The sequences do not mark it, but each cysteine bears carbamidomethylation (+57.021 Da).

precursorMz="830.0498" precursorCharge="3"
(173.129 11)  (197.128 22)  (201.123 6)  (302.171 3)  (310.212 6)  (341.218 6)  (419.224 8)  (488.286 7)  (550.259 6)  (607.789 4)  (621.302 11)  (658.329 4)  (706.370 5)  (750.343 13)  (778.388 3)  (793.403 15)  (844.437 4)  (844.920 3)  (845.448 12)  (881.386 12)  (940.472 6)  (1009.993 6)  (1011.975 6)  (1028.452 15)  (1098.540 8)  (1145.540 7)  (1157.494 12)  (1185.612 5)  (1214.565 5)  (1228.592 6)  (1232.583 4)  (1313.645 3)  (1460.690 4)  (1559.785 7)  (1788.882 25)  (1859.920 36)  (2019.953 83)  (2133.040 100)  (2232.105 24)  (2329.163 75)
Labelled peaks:
m/z 419.22: y4
m/z 621.30: y6
m/z 750.34: y7
m/z 881.39: y8
m/z 1028.45: y9
m/z 1157.49: y10
m/z 201.12: b2
m/z 302.17: b3
m/z 1232.58: b11
m/z 1460.69: b13
m/z 1214.57: b11-H2O
m/z 607.79: b11-H2O(2+)
m/z 1313.65: b12-H2O
m/z 173.13: a2
Assignment: SLTLDKWDGDTVEFMEAMGNTK
Estimated confidence: 90%
Monoisotopic mass: 2487.1298 Da
Mass error: -0.9 ppm
Explained intensity: 18%
Bonds covered: 9 of 21
Precursor neutral mass: 2487.128 Da
Residues the ladder does not order: S1-L2, L4-T11, A17-M18, G19-K22

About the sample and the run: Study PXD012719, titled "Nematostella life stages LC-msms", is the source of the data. Source organism: Nematostella vectensis. enzyme=trypsin. Data were collected on Q Exactive. Multiply charged fragments may be listed at their singly charged m/z, since the data were charge-deconvoluted.